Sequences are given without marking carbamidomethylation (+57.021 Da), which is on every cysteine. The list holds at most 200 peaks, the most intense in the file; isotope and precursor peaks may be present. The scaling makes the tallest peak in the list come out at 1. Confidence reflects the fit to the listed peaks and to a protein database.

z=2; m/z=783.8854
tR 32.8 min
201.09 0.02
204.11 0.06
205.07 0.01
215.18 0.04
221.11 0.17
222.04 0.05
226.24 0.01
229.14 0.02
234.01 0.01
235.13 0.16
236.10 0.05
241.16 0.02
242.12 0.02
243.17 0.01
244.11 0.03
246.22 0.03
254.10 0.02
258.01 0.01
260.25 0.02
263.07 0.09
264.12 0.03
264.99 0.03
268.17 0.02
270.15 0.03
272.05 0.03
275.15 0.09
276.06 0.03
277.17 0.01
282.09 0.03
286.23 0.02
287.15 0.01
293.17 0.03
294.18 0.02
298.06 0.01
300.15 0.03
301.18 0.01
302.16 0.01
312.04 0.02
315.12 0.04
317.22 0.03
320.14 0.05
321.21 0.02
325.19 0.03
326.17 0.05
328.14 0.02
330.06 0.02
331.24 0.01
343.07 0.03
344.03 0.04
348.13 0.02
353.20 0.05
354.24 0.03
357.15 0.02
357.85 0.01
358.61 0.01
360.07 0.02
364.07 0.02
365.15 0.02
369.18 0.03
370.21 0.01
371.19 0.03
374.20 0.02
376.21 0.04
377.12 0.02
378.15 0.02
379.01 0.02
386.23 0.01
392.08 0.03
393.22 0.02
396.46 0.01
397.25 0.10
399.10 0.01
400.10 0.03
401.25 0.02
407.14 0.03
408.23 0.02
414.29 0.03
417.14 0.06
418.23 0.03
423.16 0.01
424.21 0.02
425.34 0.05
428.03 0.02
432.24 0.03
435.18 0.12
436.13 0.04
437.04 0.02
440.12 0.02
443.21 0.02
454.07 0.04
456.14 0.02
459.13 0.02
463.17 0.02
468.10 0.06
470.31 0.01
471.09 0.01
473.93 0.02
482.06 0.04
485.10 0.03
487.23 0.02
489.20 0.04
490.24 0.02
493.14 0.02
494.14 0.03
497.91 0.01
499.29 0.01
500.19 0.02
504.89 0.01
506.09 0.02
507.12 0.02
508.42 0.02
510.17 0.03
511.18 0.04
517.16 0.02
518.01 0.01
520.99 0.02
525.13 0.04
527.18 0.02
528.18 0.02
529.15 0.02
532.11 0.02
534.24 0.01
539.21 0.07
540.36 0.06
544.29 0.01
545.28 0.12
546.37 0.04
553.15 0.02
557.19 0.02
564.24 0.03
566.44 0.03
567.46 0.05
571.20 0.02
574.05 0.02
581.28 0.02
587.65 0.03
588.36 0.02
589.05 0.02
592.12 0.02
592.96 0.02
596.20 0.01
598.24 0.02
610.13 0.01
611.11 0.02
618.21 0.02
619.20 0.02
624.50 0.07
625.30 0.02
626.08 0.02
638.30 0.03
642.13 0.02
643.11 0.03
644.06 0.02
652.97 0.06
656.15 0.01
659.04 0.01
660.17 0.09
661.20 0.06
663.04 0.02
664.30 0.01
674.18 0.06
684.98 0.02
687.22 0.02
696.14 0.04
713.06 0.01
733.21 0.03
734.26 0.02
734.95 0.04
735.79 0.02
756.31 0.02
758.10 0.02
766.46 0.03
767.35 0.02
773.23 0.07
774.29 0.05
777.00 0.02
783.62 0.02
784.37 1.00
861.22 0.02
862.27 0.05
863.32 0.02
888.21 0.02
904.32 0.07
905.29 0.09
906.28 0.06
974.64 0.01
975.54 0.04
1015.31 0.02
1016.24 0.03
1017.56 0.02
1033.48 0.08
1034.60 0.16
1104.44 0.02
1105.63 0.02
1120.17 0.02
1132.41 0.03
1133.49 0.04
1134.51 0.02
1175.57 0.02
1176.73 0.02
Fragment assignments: b2 (221.11), b4 (435.18), y4 (545.28), y5 (660.17), y8 (1033.48), y6 (773.23), y7 (904.32), y10++ (624.50), y11++ (674.18), y3 (417.14), b3 (320.14), y6 iso1 (774.29), y4 iso1 (546.37), b4 iso1 (436.13), a4 (407.14), b5 (534.24), y3-H2O (399.10)
First choice: GYVDVEMIDQNRK
Conf.: firm, 99%
Mods: none | Monoisotopic mass: 1565.7508 Da | Error: +3.5 ppm | Explained intensity: 16% | Backbone bonds with an ion: 9 of 12 | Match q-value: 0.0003 | Protein: Glycine betaine/carnitine/choline transport ATP-binding protein OpuCA (opuCA, O34992) | Residues: 294-306 | Species: Bacillus subtilis

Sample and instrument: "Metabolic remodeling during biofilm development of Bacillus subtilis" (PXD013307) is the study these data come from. Species of origin: Bacillus subtilis subsp. subtilis NCIB 3610 = ATCC 6051 = DSM 10. Proteins were digested with trypsin. Frag. method: HCD. The fragment scans are low resolution (about ±0.5 m/z).